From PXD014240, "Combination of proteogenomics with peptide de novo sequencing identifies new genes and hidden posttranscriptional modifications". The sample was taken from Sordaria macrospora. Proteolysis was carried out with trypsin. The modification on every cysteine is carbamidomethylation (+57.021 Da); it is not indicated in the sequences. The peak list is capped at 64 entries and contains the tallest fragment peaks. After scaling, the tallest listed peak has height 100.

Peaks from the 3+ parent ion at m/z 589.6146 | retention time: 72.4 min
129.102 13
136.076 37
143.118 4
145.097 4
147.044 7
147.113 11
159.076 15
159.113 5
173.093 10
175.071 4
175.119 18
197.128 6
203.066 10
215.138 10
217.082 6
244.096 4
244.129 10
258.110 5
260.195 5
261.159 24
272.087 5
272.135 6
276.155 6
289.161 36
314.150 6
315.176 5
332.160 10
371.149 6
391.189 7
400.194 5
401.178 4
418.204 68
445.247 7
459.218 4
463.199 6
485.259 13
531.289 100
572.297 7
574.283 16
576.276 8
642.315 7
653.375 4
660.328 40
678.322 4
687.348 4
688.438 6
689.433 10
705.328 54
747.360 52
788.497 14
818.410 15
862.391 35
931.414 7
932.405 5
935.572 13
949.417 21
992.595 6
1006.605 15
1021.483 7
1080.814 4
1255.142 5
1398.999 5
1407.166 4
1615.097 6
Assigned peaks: 175.07 is int. SD-CO, 175.12 is y1, 203.07 is int. SD, 217.08 is int. SE, 261.16 is int. FL, 272.14 is y2-NH3, 289.16 is y2, 314.15 is int. PSF-H2O, 332.16 is int. PSF, 400.19 is y3-H2O, 401.18 is y3-NH3, 418.20 is y3, 463.20 is b4, 531.29 is y4, 574.28 is int. PSFLE, 576.28 is b5, 642.32 is y5-H2O, 660.33 is y5, 705.33 is b6, 747.36 is y6, 818.41 is b7, 862.39 is y7, 931.41 is y8-H2O, 932.41 is y8-NH3, 949.42 is y8
Interpretation: MPSFLELSDSEIENR - 0.99
Formula: C75H119N19O28S
Monoisotopic mass: 1765.8193 Da
Precursor error: +1.5 ppm
Source protein: Uncharacterized protein (SMACR_03698, A0A8S8ZW56)
Organism: Sordaria macrospora
Residues whose order the peaks leave open: M1-F4